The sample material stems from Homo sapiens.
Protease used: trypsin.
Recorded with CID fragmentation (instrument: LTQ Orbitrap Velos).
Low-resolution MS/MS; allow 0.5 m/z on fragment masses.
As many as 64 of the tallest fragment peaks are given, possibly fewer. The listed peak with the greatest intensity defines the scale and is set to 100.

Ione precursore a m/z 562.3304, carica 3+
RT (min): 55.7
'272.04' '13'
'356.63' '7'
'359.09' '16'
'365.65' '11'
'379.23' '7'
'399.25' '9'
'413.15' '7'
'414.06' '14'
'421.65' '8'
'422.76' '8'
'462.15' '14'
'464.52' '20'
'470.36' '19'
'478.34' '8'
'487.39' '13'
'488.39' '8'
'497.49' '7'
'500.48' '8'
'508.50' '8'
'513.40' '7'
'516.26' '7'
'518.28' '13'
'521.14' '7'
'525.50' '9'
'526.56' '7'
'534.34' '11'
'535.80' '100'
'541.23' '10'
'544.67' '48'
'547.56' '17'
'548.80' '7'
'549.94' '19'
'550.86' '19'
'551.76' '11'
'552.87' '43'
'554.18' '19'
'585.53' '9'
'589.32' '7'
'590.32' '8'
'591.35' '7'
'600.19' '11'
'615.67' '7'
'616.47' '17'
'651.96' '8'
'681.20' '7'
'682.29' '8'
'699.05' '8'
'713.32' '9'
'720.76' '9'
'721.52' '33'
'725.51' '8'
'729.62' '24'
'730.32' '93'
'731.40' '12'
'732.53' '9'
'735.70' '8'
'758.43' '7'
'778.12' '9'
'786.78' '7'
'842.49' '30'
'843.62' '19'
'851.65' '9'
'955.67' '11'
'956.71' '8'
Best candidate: LLNKLFLINEQSPR (confidence 99%)
Molecular formula: C77H129N21O21
Error: +1.3 ppm
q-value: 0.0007
From protein: Nucleolus and neural progenitor protein (NEPRO, Q6NW34)
Residues whose order the peaks leave open: L2-F6, P13-R14
Fragment matches:
'272.04' '13' (y2)
'356.63' '7' (unassigned)
'359.09' '16' (y3)
'365.65' '11' (b6++ or y6++)
'379.23' '7' (unassigned)
'399.25' '9' (unassigned)
'413.15' '7' (unassigned)
'414.06' '14' (unassigned)
'421.65' '8' (unassigned)
'422.76' '8' (unassigned)
'462.15' '14' (unassigned)
'464.52' '20' (unassigned)
'470.36' '19' (unassigned)
'478.34' '8' (b8++)
'487.39' '13' (y4)
'488.39' '8' (unassigned)
'497.49' '7' (unassigned)
'500.48' '8' (unassigned)
'508.50' '8' (unassigned)
'513.40' '7' (unassigned)
'516.26' '7' (unassigned)
'518.28' '13' (unassigned)
'521.14' '7' (unassigned)
'525.50' '9' (unassigned)
'526.56' '7' (unassigned)
'534.34' '11' (unassigned)
'535.80' '100' (b9++)
'541.23' '10' (unassigned)
'544.67' '48' (unassigned)
'547.56' '17' (unassigned)
'548.80' '7' (unassigned)
'549.94' '19' (unassigned)
'550.86' '19' (unassigned)
'551.76' '11' (unassigned)
'552.87' '43' (unassigned)
'554.18' '19' (unassigned)
'585.53' '9' (unassigned)
'589.32' '7' (unassigned)
'590.32' '8' (unassigned)
'591.35' '7' (unassigned)
'600.19' '11' (unassigned)
'615.67' '7' (unassigned)
'616.47' '17' (y5)
'651.96' '8' (unassigned)
'681.20' '7' (unassigned)
'682.29' '8' (unassigned)
'699.05' '8' (unassigned)
'713.32' '9' (y6-NH3)
'720.76' '9' (unassigned)
'721.52' '33' (unassigned)
'725.51' '8' (unassigned)
'729.62' '24' (b6)
'730.32' '93' (y6)
'731.40' '12' (y6 13C)
'732.53' '9' (unassigned)
'735.70' '8' (unassigned)
'758.43' '7' (unassigned)
'778.12' '9' (unassigned)
'786.78' '7' (y13++)
'842.49' '30' (b7)
'843.62' '19' (b7 13C)
'851.65' '9' (unassigned)
'955.67' '11' (b8)
'956.71' '8' (unassigned)